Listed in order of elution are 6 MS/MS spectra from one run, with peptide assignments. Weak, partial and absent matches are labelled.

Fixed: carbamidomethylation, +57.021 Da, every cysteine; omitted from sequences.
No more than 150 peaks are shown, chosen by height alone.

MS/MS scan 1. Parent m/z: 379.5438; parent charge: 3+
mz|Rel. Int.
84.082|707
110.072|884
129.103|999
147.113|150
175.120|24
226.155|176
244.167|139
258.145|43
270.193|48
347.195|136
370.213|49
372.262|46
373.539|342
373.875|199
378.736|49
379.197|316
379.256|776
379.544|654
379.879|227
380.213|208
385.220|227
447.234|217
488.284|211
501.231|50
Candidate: no confident match
Neutral mass: 1135.610 Da

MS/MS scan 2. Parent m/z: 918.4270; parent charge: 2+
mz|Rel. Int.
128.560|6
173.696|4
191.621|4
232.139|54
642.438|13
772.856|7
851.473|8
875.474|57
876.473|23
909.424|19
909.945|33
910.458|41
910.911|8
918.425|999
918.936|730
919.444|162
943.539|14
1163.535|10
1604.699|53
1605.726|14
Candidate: unknown
Neutral mass: 1834.839 Da

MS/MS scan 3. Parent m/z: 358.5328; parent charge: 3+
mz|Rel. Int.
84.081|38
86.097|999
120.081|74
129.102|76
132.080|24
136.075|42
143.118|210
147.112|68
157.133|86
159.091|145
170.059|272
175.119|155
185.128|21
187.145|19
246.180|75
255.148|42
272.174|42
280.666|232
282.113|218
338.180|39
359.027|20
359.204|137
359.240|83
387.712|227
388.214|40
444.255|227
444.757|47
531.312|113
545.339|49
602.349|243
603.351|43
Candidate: WIVDAASRR
ID confidence: fairly high, 90%
Elemental formula: C47H76N16O13
Monoisotopic mass: 1072.5778 Da
Explained intensity: 52%
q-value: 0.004
Neutral mass: 1072.577 Da
Order not fixed by the main ion series: A5-R8
Marked peaks:
86.097	immonium L/I
159.091	immonium W
175.119	y1
272.174	a2
280.666	y5(2+)
338.180	y6(2+)
387.712	y7(2+)
388.214	y7(2+) iso1
444.255	y8(2+)
444.757	y8(2+) iso1

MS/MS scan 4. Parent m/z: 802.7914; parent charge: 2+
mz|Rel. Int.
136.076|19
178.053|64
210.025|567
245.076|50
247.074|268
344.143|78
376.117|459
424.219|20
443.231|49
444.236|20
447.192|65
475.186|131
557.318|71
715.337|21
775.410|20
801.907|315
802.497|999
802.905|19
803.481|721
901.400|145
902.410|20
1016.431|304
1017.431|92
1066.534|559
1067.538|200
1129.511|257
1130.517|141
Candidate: unknown
Neutral mass: 1603.568 Da

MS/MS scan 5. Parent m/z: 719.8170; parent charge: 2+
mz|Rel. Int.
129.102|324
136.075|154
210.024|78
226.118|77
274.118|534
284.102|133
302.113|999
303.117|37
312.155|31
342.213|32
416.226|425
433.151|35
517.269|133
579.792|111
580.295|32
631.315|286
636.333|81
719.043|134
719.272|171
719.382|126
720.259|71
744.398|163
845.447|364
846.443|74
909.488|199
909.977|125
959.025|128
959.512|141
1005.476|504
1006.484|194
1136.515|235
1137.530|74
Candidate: unknown
Neutral mass: 1437.619 Da

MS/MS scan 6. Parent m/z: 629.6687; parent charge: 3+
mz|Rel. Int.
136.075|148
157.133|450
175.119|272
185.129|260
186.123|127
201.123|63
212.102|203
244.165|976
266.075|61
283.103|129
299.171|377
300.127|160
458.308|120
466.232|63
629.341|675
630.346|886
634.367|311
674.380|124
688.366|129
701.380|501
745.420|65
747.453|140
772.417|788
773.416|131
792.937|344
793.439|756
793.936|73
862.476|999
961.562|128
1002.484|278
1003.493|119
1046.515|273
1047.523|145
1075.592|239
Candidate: no confident match
Neutral mass: 1885.984 Da
Part of the spectrum fits: ALNVDIAQLFR (2+, m/z 630.36): y1 175.119, b2 185.129, b3 299.171, y5 634.367, y6 747.453, y7 862.476, y9 1075.592

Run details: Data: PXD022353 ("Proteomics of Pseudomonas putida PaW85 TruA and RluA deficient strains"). The sample was sourced from Pseudomonas putida KT2440. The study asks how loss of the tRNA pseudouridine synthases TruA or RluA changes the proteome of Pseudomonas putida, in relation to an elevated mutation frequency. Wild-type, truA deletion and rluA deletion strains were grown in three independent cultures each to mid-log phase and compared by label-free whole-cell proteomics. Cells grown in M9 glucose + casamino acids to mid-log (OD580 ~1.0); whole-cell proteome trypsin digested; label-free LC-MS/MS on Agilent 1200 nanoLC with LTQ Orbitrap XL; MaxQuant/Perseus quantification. The sample: strain: PaW85 (KT2440 isogenic); material: whole cells; genotype: wild type; medium: M9 glucose + casamino acids; time: mid-log phase. Digestion: trypsin. For these measurements the instrument was LTQ Orbitrap XL.